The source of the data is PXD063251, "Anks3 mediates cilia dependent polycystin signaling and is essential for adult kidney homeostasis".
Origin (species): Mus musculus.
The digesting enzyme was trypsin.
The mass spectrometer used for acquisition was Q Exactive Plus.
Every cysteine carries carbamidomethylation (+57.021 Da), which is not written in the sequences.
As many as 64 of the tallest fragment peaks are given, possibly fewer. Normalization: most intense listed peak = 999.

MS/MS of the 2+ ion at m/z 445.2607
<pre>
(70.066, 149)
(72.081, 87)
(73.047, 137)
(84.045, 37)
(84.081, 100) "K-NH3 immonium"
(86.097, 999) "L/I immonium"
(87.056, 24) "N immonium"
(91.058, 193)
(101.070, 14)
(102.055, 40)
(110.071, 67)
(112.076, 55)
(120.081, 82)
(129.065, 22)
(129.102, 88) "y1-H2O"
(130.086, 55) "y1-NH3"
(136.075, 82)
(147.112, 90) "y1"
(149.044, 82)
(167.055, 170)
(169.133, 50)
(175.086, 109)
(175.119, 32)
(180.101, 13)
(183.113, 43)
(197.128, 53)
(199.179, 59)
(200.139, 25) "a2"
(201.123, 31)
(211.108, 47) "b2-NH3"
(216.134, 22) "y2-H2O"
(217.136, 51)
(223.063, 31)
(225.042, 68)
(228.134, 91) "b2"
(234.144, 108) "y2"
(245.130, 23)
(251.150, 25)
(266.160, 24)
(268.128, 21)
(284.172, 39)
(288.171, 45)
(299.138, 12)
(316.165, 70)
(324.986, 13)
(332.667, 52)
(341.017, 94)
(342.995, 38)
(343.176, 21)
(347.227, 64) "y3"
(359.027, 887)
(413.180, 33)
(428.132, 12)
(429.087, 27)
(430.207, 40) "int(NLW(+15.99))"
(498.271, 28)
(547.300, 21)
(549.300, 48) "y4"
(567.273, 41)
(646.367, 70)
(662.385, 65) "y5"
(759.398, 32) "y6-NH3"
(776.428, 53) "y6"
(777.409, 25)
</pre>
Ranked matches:
1) LNLW(+15.99)ISK	90%
Chemical formula: C42H68N10O11; Calculated monoisotopic mass: 888.5069 Da; Error: -0.1 ppm; Share of listed intensity explained: 37%; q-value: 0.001; From protein: Ladinin-1 (Lad1, P57016); Protein positions: 486-492; Taxon: Mus musculus; Stretches of unproven order: none